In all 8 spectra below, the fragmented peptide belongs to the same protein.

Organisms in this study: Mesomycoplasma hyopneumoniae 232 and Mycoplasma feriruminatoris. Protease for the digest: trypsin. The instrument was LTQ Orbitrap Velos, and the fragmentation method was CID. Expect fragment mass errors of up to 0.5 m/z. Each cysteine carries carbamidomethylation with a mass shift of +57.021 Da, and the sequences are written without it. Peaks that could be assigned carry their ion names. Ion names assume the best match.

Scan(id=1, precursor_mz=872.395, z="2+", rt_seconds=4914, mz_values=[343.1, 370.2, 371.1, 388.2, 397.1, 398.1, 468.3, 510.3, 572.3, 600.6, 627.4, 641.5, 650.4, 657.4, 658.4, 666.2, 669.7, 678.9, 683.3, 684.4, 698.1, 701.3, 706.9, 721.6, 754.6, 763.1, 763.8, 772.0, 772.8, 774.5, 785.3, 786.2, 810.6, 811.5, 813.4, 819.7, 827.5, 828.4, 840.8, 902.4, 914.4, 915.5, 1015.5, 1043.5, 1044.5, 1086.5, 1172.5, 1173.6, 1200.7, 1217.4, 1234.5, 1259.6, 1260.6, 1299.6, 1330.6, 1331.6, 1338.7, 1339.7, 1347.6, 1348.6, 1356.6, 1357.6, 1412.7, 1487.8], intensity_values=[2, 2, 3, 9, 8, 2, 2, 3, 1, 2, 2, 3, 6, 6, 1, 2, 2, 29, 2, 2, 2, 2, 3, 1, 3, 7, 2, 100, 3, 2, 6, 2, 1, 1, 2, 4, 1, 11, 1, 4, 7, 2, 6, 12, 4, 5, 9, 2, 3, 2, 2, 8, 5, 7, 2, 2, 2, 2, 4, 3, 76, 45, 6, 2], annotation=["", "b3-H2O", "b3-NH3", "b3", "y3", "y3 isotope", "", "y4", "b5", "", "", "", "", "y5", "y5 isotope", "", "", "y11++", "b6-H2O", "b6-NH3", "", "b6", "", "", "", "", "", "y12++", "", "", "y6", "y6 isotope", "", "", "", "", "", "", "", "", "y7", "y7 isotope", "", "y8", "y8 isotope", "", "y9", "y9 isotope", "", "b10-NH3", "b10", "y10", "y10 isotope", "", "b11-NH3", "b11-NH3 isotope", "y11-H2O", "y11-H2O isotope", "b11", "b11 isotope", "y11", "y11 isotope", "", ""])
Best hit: SNWPSEEEQFLSYK 0.99

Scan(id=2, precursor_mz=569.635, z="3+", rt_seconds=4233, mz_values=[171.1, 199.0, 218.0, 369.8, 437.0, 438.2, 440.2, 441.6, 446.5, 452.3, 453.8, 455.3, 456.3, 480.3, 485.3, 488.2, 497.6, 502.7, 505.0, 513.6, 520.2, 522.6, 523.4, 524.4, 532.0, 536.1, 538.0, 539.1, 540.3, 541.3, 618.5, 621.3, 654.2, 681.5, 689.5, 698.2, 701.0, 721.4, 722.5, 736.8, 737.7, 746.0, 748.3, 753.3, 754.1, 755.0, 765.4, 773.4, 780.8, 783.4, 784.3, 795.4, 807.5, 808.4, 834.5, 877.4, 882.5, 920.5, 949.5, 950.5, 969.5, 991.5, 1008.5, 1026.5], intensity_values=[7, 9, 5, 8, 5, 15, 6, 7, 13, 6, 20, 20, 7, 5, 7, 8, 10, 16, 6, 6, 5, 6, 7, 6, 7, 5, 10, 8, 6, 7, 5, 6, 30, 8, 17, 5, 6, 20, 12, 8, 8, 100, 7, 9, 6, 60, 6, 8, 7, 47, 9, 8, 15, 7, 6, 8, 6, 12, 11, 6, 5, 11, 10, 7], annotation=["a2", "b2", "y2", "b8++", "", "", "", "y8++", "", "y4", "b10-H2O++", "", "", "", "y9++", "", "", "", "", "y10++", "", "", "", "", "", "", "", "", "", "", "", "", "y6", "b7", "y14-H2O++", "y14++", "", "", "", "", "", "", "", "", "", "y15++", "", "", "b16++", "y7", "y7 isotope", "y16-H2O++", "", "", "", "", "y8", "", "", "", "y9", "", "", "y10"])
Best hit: VVIAANIGSVEDSYAAK 0.99

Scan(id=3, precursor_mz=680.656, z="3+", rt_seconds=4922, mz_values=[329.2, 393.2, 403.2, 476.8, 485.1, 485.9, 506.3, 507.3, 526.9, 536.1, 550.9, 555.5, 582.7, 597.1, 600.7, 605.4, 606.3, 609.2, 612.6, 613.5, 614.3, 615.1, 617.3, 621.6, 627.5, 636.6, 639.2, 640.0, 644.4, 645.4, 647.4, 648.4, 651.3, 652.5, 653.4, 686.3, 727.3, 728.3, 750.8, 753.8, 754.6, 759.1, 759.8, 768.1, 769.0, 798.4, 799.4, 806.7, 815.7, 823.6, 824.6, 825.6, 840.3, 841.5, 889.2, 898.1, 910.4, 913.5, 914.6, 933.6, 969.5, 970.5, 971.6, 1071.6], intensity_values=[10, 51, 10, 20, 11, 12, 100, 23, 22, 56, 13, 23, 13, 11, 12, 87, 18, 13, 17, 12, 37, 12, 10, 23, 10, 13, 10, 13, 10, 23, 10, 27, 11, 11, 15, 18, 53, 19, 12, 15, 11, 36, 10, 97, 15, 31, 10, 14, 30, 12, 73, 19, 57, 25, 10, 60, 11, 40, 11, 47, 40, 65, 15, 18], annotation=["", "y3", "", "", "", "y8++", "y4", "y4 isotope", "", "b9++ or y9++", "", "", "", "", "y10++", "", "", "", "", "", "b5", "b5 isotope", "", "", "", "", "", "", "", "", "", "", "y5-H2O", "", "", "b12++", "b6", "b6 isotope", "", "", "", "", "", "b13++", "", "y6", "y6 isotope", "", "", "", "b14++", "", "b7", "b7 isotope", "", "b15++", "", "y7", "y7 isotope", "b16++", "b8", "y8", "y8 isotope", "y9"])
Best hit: NHTNFLLETGDEYLM(ox)AR 0.99

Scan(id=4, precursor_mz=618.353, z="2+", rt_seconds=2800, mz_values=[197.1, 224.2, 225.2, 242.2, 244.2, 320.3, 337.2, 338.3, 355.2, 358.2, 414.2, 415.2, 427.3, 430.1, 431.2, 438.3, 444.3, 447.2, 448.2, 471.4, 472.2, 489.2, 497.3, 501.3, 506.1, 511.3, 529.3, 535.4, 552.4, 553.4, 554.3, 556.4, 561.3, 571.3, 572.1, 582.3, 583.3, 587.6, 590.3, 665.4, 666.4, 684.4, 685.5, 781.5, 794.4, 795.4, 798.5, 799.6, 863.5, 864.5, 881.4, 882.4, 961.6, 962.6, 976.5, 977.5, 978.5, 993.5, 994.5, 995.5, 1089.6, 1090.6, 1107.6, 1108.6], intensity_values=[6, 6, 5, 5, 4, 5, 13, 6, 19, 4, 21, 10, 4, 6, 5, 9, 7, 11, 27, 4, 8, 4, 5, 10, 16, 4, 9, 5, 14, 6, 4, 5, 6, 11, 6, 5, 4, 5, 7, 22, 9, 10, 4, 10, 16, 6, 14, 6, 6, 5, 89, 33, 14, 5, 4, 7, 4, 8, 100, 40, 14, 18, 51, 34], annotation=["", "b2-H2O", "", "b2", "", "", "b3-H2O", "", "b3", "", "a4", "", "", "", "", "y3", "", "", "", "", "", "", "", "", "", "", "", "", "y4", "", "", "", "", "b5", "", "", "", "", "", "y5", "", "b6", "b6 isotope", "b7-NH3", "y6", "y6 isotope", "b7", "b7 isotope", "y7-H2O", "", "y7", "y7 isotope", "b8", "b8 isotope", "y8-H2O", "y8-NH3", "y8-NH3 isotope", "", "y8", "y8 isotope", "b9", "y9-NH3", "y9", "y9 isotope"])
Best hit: KLISELNYQK 0.99

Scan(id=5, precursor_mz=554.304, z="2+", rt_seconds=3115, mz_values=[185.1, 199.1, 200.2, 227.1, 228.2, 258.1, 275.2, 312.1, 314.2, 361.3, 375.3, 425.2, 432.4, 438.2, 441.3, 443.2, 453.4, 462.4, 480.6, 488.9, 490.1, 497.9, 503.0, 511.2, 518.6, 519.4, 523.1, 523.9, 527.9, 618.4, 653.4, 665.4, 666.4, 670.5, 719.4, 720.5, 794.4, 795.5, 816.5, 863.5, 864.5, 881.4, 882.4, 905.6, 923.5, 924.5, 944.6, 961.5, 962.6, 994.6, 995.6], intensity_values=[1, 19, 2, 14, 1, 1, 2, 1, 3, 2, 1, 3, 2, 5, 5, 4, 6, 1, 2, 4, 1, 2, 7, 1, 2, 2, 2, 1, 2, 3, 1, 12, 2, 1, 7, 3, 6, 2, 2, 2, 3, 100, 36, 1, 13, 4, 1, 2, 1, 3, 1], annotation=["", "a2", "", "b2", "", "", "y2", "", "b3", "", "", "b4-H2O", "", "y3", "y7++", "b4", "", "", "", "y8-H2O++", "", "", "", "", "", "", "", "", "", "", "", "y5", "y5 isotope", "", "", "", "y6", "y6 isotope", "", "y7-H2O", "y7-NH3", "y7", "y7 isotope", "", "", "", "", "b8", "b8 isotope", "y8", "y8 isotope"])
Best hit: LISELNYQK 0.99

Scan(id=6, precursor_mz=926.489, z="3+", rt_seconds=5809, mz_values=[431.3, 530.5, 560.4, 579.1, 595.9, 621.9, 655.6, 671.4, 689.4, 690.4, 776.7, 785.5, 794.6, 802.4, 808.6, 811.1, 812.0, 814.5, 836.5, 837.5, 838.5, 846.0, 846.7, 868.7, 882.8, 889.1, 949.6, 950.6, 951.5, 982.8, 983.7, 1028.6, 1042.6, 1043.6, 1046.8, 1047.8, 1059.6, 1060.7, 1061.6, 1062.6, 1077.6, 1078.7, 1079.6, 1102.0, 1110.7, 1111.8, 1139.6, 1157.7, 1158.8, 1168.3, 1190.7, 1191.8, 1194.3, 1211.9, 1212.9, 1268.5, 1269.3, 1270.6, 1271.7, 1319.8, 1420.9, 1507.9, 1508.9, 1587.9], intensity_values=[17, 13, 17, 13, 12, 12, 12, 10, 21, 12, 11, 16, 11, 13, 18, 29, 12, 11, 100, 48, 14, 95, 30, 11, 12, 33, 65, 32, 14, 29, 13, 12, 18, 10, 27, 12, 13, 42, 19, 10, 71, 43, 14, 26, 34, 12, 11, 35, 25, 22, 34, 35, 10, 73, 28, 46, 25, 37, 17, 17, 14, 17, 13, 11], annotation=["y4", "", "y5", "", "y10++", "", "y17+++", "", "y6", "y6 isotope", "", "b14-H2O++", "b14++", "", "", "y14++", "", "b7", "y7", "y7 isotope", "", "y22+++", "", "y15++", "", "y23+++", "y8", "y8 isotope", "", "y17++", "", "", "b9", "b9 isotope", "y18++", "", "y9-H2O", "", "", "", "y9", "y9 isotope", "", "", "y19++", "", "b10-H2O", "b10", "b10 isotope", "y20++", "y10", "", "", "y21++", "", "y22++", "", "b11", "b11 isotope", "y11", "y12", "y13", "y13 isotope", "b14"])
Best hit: IEISDQKVEDISTEIQIFEEGVKK 0.99

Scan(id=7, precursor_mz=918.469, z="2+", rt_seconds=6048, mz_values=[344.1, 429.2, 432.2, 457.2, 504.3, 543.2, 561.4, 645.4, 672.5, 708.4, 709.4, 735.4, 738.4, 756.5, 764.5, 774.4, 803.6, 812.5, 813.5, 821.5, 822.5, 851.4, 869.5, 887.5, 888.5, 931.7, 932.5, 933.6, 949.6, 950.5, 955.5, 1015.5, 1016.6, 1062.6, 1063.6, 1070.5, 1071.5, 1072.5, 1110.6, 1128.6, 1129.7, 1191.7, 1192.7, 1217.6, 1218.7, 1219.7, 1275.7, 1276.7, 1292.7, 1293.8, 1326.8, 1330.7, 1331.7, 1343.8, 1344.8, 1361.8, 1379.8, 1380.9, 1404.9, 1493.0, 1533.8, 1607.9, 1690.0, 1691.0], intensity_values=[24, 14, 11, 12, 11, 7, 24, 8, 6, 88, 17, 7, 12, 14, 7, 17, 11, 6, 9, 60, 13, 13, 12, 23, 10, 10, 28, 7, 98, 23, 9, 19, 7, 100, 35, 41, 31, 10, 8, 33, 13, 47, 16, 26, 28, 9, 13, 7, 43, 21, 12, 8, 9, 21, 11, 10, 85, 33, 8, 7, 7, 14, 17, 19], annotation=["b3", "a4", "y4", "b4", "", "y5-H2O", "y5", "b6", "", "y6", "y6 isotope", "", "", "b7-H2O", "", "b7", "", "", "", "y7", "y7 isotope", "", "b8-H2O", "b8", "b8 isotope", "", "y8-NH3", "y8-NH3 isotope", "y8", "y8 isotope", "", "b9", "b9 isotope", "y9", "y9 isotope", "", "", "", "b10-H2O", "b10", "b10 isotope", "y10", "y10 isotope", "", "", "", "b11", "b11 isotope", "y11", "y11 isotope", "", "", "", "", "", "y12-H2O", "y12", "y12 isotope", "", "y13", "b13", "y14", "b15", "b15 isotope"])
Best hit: VEDISTEIQIFEEGVK 0.99

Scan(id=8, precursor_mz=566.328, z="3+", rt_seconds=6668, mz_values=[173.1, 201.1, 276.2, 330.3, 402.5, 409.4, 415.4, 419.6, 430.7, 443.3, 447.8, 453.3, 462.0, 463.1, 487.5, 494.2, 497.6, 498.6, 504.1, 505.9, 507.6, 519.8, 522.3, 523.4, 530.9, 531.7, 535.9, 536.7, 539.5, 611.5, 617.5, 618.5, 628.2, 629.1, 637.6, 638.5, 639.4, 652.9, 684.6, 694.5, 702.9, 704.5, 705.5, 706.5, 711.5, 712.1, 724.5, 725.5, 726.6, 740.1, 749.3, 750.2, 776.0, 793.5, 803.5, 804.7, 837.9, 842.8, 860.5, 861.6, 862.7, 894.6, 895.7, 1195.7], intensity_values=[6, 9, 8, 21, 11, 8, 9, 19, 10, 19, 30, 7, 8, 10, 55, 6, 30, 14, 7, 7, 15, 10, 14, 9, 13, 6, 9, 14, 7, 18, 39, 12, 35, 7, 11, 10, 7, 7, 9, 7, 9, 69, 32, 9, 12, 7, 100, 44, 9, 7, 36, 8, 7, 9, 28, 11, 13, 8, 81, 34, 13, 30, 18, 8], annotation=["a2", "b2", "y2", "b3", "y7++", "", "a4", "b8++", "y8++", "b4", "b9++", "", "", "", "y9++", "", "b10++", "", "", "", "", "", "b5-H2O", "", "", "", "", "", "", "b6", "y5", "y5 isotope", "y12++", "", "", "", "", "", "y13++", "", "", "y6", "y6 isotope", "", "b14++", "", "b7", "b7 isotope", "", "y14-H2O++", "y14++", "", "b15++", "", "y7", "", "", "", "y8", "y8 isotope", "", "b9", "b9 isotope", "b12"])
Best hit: SLEIPAILGVSDILEK 0.99

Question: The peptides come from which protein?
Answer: Phosphoenolpyruvate-protein phosphotransferase (ptsI, Q600I5, Mesomycoplasma hyopneumoniae).

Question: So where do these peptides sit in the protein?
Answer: IEISDQKVEDISTEIQIFEEGVKK (31-54), VEDISTEIQIFEEGVK (38-53), NHTNFLLETGDEYLMAR (113-129), SLEIPAILGVSDILEK (198-213), VVIAANIGSVEDSYAAK (271-287), SNWPSEEEQFLSYK (307-320), KLISELNYQK (539-548), LISELNYQK (540-548).

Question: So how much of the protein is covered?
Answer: Residues covered: 98; residues in the protein: 578; coverage: 17%.